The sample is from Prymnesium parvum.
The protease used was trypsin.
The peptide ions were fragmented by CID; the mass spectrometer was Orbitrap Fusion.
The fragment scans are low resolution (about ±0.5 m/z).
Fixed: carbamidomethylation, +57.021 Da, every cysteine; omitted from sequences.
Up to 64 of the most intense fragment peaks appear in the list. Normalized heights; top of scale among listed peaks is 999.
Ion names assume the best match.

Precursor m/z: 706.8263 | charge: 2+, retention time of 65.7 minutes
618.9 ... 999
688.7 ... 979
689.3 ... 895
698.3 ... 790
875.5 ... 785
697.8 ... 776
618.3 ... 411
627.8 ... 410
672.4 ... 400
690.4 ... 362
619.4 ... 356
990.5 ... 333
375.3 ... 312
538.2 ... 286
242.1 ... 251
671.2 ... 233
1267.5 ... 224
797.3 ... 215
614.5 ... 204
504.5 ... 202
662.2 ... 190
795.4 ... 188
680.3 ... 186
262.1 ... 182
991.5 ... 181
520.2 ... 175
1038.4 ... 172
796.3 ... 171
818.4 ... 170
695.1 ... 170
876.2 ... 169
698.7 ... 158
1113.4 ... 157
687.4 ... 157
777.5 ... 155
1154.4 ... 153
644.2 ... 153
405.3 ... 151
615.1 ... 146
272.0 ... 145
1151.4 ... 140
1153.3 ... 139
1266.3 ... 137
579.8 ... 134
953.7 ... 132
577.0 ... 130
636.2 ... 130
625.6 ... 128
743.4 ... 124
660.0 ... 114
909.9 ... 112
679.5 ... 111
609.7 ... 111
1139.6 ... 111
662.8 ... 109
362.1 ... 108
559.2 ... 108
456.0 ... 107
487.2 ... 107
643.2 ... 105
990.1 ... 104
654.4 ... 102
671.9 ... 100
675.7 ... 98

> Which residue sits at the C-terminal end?
It is lysine (K).

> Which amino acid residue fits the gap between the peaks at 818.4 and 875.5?
The gap is 57.1, which matches glycine (G), residue mass 57.0.

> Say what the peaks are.
b3-H2O 242.1, y2 262.1, y3 375.3, b4-H2O 405.3, y4 504.5, b5-H2O 520.2, b5 538.2, y5 618.3, y11++ 627.8, y6-H2O 687.4, p-H2O++ 697.8, b8-H2O 777.5, b8 795.4, y7 818.4, y8 875.5, y9 990.5, y9 iso1 991.5, b10 1038.4, b11 1151.4

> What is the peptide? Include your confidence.
  ASTYDGLSNELDK (confident, 99%)

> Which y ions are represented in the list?
y2, y3, y4, y5, y7, y8, y9 and y11.

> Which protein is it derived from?
TIR domain-containing protein (AB1Y20_017111, A0AB34I822), residues 1641 to 1653 (not unique: other genes encoding it, 2).